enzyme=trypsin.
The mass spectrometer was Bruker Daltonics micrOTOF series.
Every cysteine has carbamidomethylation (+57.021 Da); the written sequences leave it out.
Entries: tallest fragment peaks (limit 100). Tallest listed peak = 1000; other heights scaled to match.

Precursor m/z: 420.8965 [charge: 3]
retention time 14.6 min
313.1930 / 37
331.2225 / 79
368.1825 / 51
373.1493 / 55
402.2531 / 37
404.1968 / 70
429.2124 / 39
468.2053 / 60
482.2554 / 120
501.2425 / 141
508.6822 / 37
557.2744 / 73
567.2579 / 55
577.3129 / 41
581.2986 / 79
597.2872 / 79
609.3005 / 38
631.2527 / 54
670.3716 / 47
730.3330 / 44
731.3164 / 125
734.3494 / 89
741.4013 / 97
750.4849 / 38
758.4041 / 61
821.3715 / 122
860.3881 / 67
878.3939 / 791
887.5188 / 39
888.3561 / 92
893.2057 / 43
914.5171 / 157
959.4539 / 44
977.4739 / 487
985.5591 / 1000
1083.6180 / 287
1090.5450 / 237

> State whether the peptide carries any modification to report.
No.

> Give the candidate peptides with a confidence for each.
VAIVGSHDAYTK [0.99]

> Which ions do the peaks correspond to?
482.2554 is y4 | 581.2986 is y11(2+) | 597.2872 is y5 | 734.3494 is y6 | 821.3715 is y7 | 860.3881 is y8-H2O | 878.3939 is y8 | 959.4539 is y9-H2O | 977.4739 is y9 | 1090.5450 is y10

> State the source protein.
Thioredoxin domain-containing protein (P43SY_003096, A0AAD5QEF7, Pythium insidiosum), residues 28 to 39.

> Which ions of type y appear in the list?
y4, y5, y6, y7, y8, y9, y10 and y11.

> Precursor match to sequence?
A theoretical m/z of 420.8909 puts the error at +13.2 ppm.

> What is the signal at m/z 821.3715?
That's y7 at m/z 821.3715, in other words the last 7 residues (SHDAYTK), charge 1+.